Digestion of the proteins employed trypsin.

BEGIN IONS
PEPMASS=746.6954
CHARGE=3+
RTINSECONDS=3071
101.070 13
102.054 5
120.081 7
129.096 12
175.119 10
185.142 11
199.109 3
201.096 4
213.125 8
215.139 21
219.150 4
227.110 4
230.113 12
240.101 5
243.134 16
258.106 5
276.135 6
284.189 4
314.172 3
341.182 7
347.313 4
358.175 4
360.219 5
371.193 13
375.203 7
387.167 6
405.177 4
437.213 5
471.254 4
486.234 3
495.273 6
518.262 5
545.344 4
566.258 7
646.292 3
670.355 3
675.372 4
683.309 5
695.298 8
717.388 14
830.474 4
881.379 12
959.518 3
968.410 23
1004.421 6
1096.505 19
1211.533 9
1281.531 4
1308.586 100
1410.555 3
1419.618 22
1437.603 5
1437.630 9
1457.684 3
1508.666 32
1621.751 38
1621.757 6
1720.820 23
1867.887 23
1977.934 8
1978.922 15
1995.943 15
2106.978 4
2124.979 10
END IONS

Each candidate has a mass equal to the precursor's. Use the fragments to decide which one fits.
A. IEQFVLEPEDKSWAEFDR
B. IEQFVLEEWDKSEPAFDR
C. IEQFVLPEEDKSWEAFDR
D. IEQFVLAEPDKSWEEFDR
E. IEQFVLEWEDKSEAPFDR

Pick D, IEQFVLAEPDKSWEEFDR. Matching b and y ions: 12 for A, 11 for B, 11 for C, 19 for D and 11 for E.

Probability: 0.99
Fragment annotation:
  101.070 Imm-Q
  102.054 Imm-E
  120.081 Imm-F
  175.119 y1
  215.139 a2
  243.134 b2
  276.135 int(QF)
  314.172 int(LAE)
  341.182 int(PDK)
  371.193 b3
  375.203 int(QFV)
  387.167 int(EQF-H2O)
  405.177 int(EQF)
  437.213 y3
  518.262 b4
  566.258 y4
  670.355 b12-H2O²⁺
  695.298 y5
  881.379 y6
  968.410 y7
  1096.505 y8
  1211.533 y9
  1308.586 y10
  1419.618 y11-H2O
  1437.630 y11
  1508.666 y12
  1621.751 y13
  1720.820 y14
  1867.887 y15
  1977.934 y16-H2O
  1978.922 y16-NH3
  1995.943 y16
  2106.978 y17-H2O
  2124.979 y17